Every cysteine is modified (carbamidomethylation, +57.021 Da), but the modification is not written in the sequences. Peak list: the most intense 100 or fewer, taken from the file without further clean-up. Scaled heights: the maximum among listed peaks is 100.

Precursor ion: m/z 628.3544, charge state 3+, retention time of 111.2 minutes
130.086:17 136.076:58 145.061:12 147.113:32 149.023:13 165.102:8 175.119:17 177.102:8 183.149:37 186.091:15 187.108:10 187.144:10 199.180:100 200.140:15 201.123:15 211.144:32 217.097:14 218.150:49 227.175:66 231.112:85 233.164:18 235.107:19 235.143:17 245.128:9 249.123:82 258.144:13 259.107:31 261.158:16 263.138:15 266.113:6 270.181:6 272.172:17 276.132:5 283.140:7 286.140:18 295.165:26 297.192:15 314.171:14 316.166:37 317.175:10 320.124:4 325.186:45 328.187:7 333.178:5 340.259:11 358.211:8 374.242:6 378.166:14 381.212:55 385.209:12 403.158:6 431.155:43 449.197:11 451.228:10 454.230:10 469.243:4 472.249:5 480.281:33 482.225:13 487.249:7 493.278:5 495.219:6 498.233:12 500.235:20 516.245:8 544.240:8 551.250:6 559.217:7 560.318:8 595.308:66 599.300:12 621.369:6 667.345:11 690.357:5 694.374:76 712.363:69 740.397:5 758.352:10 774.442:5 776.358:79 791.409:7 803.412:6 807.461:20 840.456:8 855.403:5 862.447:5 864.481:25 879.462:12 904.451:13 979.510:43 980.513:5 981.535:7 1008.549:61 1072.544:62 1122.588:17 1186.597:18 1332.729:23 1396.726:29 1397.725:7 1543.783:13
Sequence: LILFPLNPAKPQAM(ox)DAK, 0.99
Elemental formula: C87H143N21O23S | Intensity explained: 40% | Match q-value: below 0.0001 | Stretches of unproven order: P5-L6, P8-A9, P11-Q12, A13-M14
Peak identities: {"130.086": "y1-NH3", "147.113": "y1", "199.180": "a2", "200.140": "y2-H2O", "201.123": "y2-NH3", "218.150": "y2", "227.175": "b2", "276.132": "y5^2", "283.140": "int(NPA)", "297.192": "int(PAK)", "325.186": "int(PLN)", "333.178": "y3", "340.259": "b3", "358.211": "int(LFP)", "374.242": "int(ILF)", "487.249": "y5-CH4SO", "493.278": "int(PLNPA)", "551.250": "y5", "559.217": "int(PQAM(ox)D)", "621.369": "int(PLNPAK)", "690.357": "y13-NH3^2", "712.363": "y7-CH4SO", "758.352": "y7-H2O", "776.358": "y7", "840.456": "y8-CH4SO", "904.451": "y8", "1008.549": "y10-CH4SO", "1072.544": "y10", "1122.588": "y11-CH4SO", "1186.597": "y11", "1332.729": "y13-CH4SO", "1396.726": "y13", "1397.725": "y13 isotope", "1543.783": "y14"}

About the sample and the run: The biological material was derived from Schistosoma mansoni. Recorded for this sample: material: male posterior third (back end); time: adult, 45 days after mouse infection; sex: male. Protein cleavage by trypsin.